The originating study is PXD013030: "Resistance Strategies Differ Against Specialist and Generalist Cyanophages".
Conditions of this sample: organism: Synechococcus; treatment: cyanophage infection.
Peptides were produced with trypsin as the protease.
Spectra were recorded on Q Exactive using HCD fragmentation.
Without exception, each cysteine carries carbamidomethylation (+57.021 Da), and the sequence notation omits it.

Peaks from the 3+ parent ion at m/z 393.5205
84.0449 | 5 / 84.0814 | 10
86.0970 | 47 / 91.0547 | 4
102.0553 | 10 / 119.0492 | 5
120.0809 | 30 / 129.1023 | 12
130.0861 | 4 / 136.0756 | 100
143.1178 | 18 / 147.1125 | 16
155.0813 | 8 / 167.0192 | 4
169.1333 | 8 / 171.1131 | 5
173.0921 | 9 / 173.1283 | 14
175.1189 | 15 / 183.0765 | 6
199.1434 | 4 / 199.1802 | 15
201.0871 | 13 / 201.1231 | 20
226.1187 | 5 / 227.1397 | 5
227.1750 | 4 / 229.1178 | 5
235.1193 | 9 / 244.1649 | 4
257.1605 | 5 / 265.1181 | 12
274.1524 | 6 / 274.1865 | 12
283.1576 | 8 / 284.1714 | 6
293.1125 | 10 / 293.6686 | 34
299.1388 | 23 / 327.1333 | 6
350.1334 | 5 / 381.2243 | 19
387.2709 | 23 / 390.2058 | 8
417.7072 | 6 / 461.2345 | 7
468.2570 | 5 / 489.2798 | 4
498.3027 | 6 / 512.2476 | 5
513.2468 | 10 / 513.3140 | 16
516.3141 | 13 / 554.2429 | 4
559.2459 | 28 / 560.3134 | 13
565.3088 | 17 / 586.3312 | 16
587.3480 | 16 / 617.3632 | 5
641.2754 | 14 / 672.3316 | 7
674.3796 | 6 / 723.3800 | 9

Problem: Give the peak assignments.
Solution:
y1 +K	147.11
y2 +H	284.17
y3 +P	381.22
y4 +S	468.26
y5 +P	565.31
y5^2+	283.16
y7 +GT	723.38
b2 +YY	327.13
y1-H2O	129.10
y1-NH3	130.09
y4-NH3^2+	226.12
y5-H2O^2+	274.15
y8-H2O^2+	417.71
a2	299.14
internal-YEG	350.13
imm E-H2O	84.04
imm K-NH3	84.08
imm E	102.06
imm Y	136.08

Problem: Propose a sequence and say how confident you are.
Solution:
1) YYEGTPSPHK [confident, 99%]

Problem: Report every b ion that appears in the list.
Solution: b2.

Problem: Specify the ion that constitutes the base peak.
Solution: The peak at m/z 136.0756 is assigned to imm Y, which represents the immonium ion of tyrosine.

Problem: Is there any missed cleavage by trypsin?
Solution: Missed sites: 0.